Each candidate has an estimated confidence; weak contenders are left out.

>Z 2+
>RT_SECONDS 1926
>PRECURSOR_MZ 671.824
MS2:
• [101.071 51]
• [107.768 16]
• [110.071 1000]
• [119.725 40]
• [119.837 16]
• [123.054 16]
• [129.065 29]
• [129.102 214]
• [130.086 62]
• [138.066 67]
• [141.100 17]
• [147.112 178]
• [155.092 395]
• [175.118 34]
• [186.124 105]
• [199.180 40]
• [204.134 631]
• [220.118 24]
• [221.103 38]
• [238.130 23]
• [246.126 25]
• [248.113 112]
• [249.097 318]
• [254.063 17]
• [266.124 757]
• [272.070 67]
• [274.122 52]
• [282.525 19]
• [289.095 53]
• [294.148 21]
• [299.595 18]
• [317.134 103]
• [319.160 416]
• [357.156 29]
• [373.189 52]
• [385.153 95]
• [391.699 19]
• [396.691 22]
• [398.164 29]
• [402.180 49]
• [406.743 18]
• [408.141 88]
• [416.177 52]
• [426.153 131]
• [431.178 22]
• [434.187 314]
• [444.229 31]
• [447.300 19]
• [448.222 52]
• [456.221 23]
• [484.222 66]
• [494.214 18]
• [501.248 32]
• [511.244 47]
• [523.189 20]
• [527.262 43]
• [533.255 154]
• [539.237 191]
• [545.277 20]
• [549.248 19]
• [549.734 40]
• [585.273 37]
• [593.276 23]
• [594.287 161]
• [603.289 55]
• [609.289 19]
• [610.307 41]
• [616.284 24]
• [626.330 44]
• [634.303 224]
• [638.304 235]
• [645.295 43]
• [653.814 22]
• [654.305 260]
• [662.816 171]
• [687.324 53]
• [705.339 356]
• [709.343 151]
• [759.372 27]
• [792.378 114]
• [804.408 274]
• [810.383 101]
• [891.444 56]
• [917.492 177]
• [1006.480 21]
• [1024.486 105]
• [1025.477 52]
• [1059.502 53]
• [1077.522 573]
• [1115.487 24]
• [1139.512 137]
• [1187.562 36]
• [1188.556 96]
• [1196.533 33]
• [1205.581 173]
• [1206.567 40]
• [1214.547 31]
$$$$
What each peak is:
* 147.112 = y1 +K
* 204.134 = y2 +G
* 319.160 = y3 +N[Deamidated]
* 434.187 = y4 +D
* 533.255 = y5 +V
* 634.303 = y6 +T
* 705.339 = y7 +A
* 804.408 = y8 +V
* 917.492 = y9 +I
* 1077.522 = y10 +C[Carbamidomethyl]
* 1205.581 = y11 +Q
* 603.289 = y11++
* 266.124 = b2 +HQ
* 426.153 = b3 +C[Carbamidomethyl]
* 539.237 = b4 +I
* 638.304 = b5 +V
* 709.343 = b6 +A
* 810.383 = b7 +T
* 1024.486 = b9 +VD
* 1139.512 = b10 +N[Deamidated]
* 1196.533 = b11 +G
* 129.102 = y1-H2O
* 130.086 = y1-NH3
* 186.124 = y2-H2O
* 416.177 = y4-H2O
* 687.324 = y7-H2O
* 1059.502 = y10-H2O
* 1187.562 = y11-H2O
* 1188.556 = y11-NH3
* 594.287 = y11-H2O++
* 248.113 = b2-H2O
* 249.097 = b2-NH3
* 408.141 = b3-H2O
* 792.378 = b7-H2O
* 396.691 = b7-H2O++
* 891.444 = b8-H2O
* 1006.480 = b9-H2O
* 238.130 = a2
* 398.164 = a3
* 511.244 = a4
* 610.307 = a5
* 662.816 = prec-H2O++
* 246.126 = int C[Carbamidomethyl]I-CO
* 274.122 = int C[Carbamidomethyl]I
* 289.095 = int QC[Carbamidomethyl]
* 373.189 = int C[Carbamidomethyl]IV
* 402.180 = int QC[Carbamidomethyl]I
* 431.178 = int TVDN[Deamidated]
* 444.229 = int C[Carbamidomethyl]IVA
* 501.248 = int QC[Carbamidomethyl]IV
* 101.071 = immonium Q
* 110.071 = immonium H
Peptide call: HQC[Carbamidomethyl]IVATVDN[Deamidated]GK
Reliability: 0.99
PTMs: carbamidomethylation on C3 and deamidation on N10
Formula: C55H91N17O20S
Calculated mass: 1341.6347 Da
Share of listed intensity explained: 80%
Backbone bonds with an ion: 11 of 11
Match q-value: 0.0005
Precursor neutral mass: 1341.633 Da
Residues the ladder does not order: none

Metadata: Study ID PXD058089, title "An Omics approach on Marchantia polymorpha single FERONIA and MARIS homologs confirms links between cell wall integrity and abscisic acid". The sample comes from Marchantia polymorpha. Conditions of this sample: run type: fraction series; material: thallus with rhizoids; pooled conditions: Tak-1, Tak-2, Mpfer-1, Mpmri-1; extract: strong cation exchange fractionation; fraction: SCX fraction 8. Digestion protease: trypsin. Instrument used: Q Exactive Plus. Fragmentation used: HCD.